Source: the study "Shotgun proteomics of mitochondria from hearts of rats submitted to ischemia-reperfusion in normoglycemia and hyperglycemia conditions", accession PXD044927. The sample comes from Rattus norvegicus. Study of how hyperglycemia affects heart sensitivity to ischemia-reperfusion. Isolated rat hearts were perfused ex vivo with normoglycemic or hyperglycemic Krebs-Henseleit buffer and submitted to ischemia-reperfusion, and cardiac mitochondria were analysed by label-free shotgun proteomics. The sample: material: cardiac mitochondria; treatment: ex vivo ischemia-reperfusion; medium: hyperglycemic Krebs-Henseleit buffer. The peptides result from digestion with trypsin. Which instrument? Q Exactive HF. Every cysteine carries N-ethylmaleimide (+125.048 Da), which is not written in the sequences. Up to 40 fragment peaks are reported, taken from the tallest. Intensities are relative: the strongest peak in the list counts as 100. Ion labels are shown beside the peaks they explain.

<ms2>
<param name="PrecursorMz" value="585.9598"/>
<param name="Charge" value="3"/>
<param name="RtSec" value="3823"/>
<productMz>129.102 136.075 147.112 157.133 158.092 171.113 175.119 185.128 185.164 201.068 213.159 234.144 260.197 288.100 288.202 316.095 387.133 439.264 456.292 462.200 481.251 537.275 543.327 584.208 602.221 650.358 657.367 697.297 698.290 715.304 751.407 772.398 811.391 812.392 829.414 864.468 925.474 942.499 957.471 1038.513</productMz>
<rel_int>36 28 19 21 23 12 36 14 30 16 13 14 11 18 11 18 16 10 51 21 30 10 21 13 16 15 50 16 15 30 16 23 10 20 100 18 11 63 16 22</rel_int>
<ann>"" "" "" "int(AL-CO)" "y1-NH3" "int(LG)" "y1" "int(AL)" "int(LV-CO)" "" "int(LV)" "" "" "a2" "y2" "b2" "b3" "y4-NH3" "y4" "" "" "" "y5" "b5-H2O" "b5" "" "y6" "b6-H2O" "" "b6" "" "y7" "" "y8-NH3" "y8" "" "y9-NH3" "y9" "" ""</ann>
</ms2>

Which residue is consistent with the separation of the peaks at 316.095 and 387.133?
gap=71.038; residue=alanine (A); residue mass=71.037

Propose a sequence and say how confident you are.
SCASQLVLGDNSPALR [very high, 99%]